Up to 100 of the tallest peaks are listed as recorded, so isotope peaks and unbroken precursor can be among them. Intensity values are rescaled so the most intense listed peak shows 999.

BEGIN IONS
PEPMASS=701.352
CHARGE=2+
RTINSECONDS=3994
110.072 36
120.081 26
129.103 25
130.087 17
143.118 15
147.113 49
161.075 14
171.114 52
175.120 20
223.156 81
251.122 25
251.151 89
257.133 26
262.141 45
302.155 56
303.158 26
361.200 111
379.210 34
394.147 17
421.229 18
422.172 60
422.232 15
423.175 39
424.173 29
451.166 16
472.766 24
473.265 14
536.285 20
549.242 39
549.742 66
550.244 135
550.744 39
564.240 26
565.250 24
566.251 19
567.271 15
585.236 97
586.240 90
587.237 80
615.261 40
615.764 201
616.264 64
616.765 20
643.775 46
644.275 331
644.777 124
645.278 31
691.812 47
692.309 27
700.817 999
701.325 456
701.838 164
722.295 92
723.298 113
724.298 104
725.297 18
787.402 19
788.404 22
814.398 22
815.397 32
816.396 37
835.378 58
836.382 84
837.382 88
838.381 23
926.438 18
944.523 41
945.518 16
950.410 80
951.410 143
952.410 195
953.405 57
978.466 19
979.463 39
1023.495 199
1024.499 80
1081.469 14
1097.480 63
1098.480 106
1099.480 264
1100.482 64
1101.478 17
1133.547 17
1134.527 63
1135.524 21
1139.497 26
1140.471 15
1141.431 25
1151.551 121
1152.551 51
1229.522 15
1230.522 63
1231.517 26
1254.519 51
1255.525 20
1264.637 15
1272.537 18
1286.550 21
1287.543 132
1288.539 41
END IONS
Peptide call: HIQPGAFDVFDR
Conf.: 0.99
Next best: none
Modifications: none
Formula: C64H92N18O18
Intensity explained: 14%
Backbone bonds with an ion: 6 of 11
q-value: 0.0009
Measured neutral mass: 1400.689 Da
Order not fixed by the main ion series: G5-D8, V9-D11
Fragment ions: 110.07: immonium H, 120.08: immonium F, 175.12: y1, 223.16: a2, 251.15: b2, 361.20: b3-H2O, 379.21: b3, 536.29: y4, 567.27: y10-H2O²⁺, 926.44: y8, 1023.50: y9, 1024.50: y9 13C, 1133.55: y10-H2O, 1134.53: y10-NH3, 1135.52: y10-NH3 13C, 1151.55: y10, 1152.55: y10 13C, 1264.64: y11
Further peaks fit a co-eluting peptide: LGMFDLHYC[+57.0215]DK (2+, m/z 699.81): 147.11: y1, 171.11: b2, 262.14: y2, 302.16: b3, 422.17: y3, 585.24: y4, 722.30: y5, 814.40: b7, 835.38: y6, 950.41: y7, 1097.48: y8

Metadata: Proteins were subjected to digestion with trypsin. The peptide ions were fragmented by HCD; the mass spectrometer was Orbitrap Fusion Lumos.